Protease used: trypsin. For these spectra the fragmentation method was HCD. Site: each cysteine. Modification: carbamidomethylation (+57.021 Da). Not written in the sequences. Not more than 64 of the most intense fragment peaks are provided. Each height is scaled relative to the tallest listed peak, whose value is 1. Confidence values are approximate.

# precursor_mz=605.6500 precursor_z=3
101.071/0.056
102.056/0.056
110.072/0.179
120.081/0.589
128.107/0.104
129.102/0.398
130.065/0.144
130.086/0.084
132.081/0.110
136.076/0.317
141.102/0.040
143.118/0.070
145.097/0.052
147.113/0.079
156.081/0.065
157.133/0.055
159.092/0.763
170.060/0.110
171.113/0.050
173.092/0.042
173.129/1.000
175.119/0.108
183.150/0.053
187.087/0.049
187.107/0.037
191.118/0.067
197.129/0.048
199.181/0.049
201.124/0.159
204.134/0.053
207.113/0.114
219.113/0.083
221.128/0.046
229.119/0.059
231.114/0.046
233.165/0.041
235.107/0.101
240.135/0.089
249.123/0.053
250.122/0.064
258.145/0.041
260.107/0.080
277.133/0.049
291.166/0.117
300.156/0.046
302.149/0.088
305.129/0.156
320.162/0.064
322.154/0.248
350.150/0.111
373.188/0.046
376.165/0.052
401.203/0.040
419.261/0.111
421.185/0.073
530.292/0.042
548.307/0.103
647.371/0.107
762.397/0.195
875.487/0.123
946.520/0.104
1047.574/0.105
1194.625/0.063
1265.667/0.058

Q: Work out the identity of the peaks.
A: {"147.11": "y1", "204.13": "y2", "291.17": "y3", "419.26": "y4", "548.31": "y5", "647.37": "y6", "762.40": "y7", "875.49": "y8", "946.52": "y9", "1047.57": "y10", "1194.63": "y11", "1265.67": "y12", "201.12": "b2", "129.10": "y1-H2O", "130.09": "y1-NH3", "187.11": "y2-NH3", "530.29": "y5-H2O", "373.19": "y7-NH3++", "173.13": "a2", "145.10": "internal TA-CO", "173.09": "internal TA", "191.12": "internal AF-CO", "207.11": "internal YA-CO", "219.11": "internal AF", "221.13": "internal FT-CO", "229.12": "internal LD", "231.11": "internal FT-H2O", "235.11": "internal YA", "240.14": "internal EK-H2O", "249.12": "internal FT", "258.15": "internal EK", "300.16": "internal ALD", "302.15": "internal AFT-H2O", "320.16": "internal AFT", "322.15": "internal WY-CO", "350.15": "internal WY", "401.20": "internal TALD", "421.19": "internal WYA", "102.06": "imm. E", "120.08": "imm. F", "136.08": "imm. Y", "159.09": "imm. W"}

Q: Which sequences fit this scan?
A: SIWYAFTALDVEKSGK
Confidence in the match: 0.99
Alternative assignments: none in contention

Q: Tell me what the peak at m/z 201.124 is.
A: m/z 201.124, ion b2, the first 2 residues (SI), charge 1+.

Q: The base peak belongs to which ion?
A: The ion a2 accounts for m/z 173.129: the first 2 residues (SI), charge 1+, minus CO.